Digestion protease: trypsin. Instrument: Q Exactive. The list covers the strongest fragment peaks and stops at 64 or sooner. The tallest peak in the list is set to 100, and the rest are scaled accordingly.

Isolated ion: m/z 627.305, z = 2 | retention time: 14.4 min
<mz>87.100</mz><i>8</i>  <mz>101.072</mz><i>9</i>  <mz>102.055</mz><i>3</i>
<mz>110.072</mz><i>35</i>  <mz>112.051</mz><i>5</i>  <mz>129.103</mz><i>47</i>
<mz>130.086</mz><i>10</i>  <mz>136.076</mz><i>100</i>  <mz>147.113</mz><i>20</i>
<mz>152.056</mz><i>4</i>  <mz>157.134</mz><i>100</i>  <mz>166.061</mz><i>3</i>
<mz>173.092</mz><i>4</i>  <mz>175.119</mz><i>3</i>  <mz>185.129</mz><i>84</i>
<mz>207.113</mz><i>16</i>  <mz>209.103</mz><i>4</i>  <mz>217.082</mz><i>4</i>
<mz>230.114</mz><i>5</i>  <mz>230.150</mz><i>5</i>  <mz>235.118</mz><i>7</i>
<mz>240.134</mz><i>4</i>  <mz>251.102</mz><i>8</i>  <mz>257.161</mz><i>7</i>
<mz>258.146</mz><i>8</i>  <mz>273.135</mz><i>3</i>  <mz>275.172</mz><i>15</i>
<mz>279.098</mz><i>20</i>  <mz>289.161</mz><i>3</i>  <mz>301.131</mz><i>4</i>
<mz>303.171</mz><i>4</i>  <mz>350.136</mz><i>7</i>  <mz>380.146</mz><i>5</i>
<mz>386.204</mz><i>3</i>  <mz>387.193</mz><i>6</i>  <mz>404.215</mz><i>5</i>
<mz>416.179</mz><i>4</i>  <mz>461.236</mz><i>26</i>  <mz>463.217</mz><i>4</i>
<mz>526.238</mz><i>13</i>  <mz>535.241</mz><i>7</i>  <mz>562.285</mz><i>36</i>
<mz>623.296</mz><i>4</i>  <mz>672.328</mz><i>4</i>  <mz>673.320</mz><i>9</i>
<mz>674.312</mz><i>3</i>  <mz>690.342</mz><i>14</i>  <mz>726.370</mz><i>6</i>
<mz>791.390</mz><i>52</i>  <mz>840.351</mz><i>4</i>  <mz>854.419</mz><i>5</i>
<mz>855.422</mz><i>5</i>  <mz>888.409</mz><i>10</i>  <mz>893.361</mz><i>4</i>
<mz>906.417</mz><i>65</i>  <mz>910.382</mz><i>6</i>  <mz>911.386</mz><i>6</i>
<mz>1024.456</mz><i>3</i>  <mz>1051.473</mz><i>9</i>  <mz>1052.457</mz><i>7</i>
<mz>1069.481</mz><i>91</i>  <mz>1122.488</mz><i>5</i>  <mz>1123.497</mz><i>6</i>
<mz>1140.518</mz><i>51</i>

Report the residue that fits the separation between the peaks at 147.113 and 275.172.
The distance between the peaks is 128.059, which fits the residue mass of glutamine (Q), 128.059.

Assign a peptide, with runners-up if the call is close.
IAYDTQTGEQK [0.99]

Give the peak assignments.
imm. Y 136.076, a2 157.134, y9 1069.481, b2 185.129, y8 906.417, y7 791.390, y10 1140.518, y1-H2O 129.103, y5 562.285, y4 461.236, y1 147.113, internal YD 279.098, y2 275.172, y6 690.342, y9-H2O^2 526.238, y1-NH3 130.086, y8-H2O 888.409, imm. Q 101.072, y6-NH3 673.320, y9-H2O 1051.473, internal YD-CO 251.102, y2-NH3 258.146, y9^2 535.241, y2-H2O 257.161, internal AYD 350.136, y9-NH3 1052.457, y10-NH3 1123.497, internal TQ 230.114, internal YDT 380.146, y3 404.215, b4 463.217, internal DT 217.082, internal QTGE 416.179, y6-H2O 672.328, y5-NH3^2 273.135, y3-H2O 386.204, b6-H2O 674.312, imm. E 102.055
Looks chimeric with: EC[Carbamidomethyl]VNHGAAAIQVSNHGGR [z=3] - y1 175.119, y3 289.161, y7 726.370, y8 854.419, b9 910.382